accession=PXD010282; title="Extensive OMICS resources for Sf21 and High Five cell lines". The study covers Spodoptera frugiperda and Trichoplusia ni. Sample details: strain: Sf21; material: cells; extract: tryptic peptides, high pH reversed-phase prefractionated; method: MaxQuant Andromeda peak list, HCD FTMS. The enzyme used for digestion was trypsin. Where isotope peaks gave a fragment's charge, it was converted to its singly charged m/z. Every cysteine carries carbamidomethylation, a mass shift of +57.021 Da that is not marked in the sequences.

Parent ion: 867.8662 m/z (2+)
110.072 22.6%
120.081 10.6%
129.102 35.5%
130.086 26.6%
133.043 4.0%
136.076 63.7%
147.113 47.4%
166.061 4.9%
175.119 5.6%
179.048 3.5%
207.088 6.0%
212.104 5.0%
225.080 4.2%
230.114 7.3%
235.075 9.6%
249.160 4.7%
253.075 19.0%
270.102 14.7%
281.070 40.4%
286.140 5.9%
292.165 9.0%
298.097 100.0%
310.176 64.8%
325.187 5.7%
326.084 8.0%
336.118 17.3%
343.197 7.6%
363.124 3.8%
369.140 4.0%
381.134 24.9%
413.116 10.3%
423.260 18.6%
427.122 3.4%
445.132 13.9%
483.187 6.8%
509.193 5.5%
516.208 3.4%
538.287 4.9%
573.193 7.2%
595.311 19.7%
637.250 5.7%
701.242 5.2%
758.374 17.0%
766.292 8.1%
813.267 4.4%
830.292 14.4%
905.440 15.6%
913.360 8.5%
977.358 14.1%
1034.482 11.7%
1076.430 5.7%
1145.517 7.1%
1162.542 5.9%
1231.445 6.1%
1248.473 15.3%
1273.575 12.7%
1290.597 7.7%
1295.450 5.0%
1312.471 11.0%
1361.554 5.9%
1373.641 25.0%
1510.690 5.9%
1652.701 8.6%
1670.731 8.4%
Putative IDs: {"CHM(ox)QQEFYGDIYK": "99%"}
Formula: C76H107N19O24S2
Monoisotopic mass: 1733.7178 Da
Share of listed intensity explained: 80%
Cleavages seen: 11 of 12
Residues the ladder does not order: C1-H2
Annotated peaks: 298.097 [b2] | 310.176 [y2] | 136.076 [imm(Y)] | 147.113 [y1] | 129.102 [y1-H2O] | 130.086 [y1-NH3] | 1373.641 [y11-CH4SO] | 381.134 [b3-CH4SO] | 110.072 [imm(H)] | 595.311 [y5] | 423.260 [y3] | 336.118 [YGD internal] | 758.374 [y6] | 905.440 [y7] | 1248.473 [b10-CH4SO] | 270.102 [a2] | 830.292 [b6] | 977.358 [b7] | 445.132 [b3] | 1273.575 [y10-NH3] | 1034.482 [y8] | 1312.471 [b10] | 120.081 [imm(F)] | 292.165 [y2-H2O] | 913.360 [b7-CH4SO] | 766.292 [b6-CH4SO] | 1290.597 [y10] | 573.193 [b4] | 1145.517 [y9-NH3] | 483.187 [FYGD internal] | 286.140 [GDI internal] | 1162.542 [y9] | 1361.554 [b11-CH4SO] | 1510.690 [y12-CH4SO] | 637.250 [b5-CH4SO] | 1076.430 [b8-CH4SO] | 509.193 [b4-CH4SO] | 1295.450 [b10-NH3] | 538.287 [y4] | 813.267 [b6-NH3] | 133.043 [a1] | 427.122 [b3-H2O]